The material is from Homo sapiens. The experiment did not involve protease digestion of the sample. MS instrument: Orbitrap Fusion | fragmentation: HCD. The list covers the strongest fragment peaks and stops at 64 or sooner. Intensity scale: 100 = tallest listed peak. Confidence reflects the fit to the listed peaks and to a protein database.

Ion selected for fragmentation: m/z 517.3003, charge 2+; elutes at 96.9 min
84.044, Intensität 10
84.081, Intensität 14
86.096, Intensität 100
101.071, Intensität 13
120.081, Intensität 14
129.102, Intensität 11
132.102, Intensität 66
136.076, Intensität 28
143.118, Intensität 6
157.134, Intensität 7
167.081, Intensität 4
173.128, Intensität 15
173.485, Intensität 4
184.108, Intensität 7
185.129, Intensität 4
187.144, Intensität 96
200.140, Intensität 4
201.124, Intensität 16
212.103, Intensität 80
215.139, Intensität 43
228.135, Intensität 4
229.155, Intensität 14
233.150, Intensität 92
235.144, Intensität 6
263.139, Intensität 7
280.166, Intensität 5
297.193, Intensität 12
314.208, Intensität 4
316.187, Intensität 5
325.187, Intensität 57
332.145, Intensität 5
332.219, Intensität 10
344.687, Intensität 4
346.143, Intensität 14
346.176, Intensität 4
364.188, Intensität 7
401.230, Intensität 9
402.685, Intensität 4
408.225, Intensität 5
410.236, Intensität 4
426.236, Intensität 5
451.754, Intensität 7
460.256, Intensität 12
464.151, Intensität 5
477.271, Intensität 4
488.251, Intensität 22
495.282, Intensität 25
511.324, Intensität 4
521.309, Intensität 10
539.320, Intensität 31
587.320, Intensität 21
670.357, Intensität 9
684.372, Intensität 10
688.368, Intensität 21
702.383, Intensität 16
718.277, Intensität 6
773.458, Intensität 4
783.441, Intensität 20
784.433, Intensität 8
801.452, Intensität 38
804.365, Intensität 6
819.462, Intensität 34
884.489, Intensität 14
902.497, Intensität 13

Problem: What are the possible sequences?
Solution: TLPNIYVTL
Estimated confidence: 99%

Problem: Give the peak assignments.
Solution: 132.10 is y1, 233.15 is y2, 332.22 is y3, 495.28 is y4, 819.46 is y7, 215.14 is b2, 426.24 is b4, 539.32 is b5, 702.38 is b6, 801.45 is b7, 902.50 is b8, 314.21 is y3-H2O, 477.27 is y4-H2O, 408.23 is b4-H2O, 521.31 is b5-H2O, 684.37 is b6-H2O, 783.44 is b7-H2O, 884.49 is b8-H2O, 187.14 is a2, 511.32 is a5, 773.46 is a7, 173.13 is internal-VT-CO, 184.11 is internal-PN-CO, 200.14 is internal-NI-CO, 201.12 is internal-VT, 212.10 is internal-PN, 228.14 is internal-NI, 235.14 is internal-YV-CO, 263.14 is internal-YV, 325.19 is internal-LPN, 346.18 is internal-YVT-H2O, 364.19 is internal-YVT, 488.25 is internal-PNIY, 587.32 is internal-PNIYV, 688.37 is internal-PNIYVT, 86.10 is L/I immonium, 136.08 is Y immonium

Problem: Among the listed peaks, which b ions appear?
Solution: b2, b4, b5, b6, b7 and b8.

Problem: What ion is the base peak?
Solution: Ion: L/I immonium. m/z: 86.096. Corresponds to the immonium ion of leucine or isoleucine.